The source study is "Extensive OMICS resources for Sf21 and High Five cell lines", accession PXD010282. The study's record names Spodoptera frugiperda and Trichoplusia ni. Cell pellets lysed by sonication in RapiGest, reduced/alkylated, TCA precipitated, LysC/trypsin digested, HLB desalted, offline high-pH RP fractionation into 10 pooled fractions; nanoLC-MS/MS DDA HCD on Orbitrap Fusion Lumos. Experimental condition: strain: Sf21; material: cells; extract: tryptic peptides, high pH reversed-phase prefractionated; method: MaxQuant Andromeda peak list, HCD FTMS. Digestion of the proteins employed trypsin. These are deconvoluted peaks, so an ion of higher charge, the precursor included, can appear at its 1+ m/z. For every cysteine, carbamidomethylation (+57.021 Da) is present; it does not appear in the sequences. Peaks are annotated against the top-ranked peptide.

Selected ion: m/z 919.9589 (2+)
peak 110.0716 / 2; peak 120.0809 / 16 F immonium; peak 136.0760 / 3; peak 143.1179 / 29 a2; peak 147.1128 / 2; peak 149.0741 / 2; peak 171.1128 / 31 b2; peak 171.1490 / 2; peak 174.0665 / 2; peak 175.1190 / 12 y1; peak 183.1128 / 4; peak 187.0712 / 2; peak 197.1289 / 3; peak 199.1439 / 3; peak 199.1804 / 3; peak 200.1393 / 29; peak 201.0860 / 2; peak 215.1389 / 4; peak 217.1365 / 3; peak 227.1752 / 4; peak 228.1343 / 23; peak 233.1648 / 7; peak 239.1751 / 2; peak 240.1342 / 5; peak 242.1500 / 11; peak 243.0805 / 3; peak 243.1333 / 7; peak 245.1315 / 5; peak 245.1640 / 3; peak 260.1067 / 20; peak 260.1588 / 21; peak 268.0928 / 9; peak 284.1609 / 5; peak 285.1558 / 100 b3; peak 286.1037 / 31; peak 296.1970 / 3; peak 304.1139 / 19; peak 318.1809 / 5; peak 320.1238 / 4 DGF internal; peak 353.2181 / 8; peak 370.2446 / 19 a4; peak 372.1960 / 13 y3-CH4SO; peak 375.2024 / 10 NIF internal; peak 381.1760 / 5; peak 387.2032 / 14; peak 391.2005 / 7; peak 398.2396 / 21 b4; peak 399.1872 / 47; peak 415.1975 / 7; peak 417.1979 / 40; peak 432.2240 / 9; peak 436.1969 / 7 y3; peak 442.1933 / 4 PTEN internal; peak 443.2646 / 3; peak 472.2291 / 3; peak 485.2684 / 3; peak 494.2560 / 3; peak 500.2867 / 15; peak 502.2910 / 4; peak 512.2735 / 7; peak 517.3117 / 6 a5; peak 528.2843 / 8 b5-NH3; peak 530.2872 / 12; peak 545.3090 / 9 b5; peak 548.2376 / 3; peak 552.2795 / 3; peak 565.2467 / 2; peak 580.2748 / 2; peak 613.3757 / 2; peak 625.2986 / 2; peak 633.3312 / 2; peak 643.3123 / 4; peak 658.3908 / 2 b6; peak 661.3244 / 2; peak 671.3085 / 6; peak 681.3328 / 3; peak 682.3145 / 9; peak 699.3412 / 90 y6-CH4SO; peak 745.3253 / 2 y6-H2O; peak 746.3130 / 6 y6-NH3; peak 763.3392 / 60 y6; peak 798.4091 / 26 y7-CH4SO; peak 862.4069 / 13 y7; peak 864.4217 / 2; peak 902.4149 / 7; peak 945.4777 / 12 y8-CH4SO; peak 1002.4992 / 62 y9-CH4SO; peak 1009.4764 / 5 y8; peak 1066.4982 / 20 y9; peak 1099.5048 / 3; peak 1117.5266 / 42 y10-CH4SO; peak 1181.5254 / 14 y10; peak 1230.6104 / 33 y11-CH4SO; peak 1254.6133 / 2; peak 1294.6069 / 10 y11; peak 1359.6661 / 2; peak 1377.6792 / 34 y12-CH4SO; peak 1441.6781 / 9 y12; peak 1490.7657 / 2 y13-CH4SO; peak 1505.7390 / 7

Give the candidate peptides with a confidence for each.
GINIFLDGFVPTENM(+15.99)R
Reliability: 99%

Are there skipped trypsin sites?
Zero.

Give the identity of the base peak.
At m/z 285.1558: b3, corresponding to the first 3 residues (GIN), charge 1+.

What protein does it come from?
SFRICE_009150 (SFRICE_009150, A0A2H1WUW8, Spodoptera frugiperda), residues 316 to 331; it is shared, with other genes numbering 2.